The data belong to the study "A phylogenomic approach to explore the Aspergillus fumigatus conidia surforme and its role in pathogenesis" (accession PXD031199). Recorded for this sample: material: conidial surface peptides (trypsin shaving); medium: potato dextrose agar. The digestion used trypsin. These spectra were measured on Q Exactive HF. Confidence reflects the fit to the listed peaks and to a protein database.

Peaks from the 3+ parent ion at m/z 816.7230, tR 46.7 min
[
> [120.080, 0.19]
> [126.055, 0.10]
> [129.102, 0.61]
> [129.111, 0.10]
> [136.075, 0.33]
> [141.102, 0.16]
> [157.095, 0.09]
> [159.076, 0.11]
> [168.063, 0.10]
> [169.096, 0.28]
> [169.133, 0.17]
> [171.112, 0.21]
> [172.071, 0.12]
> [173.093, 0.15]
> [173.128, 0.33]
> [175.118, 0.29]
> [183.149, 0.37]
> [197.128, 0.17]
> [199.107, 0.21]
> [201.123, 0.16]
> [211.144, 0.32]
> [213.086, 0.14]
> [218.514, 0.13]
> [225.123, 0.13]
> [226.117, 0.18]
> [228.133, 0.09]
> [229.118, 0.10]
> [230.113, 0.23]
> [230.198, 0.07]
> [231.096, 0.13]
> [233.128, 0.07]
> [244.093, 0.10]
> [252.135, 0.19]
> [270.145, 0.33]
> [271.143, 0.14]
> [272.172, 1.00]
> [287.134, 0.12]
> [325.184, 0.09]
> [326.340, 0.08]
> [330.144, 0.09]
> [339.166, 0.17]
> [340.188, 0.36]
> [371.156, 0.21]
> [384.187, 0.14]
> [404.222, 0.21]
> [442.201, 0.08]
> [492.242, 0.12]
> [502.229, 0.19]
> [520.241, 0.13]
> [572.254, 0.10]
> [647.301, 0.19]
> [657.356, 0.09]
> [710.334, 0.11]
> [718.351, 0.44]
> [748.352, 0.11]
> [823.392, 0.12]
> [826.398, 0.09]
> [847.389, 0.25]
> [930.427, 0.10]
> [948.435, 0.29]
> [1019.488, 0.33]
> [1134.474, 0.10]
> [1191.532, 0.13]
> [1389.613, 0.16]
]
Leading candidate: SLPATSYPLEPTGDATEANETQR - 90%
Modified residues: none | Cleavages seen: 10 of 22 | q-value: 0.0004
Peak identities:
175.118 y1
404.222 y3
647.301 y5
718.351 y6
847.389 y7
948.435 y8
1019.488 y9
1191.532 y11
1389.613 y13
201.123 b2
930.427 y8-H2O
173.128 a2
244.093 int(GDA)
252.135 int(PAT-H2O)
270.145 int(PAT)
340.188 int(PLE)
371.156 int(PTGD)
520.241 int(PATSY)
129.111 imm. R
136.075 imm. Y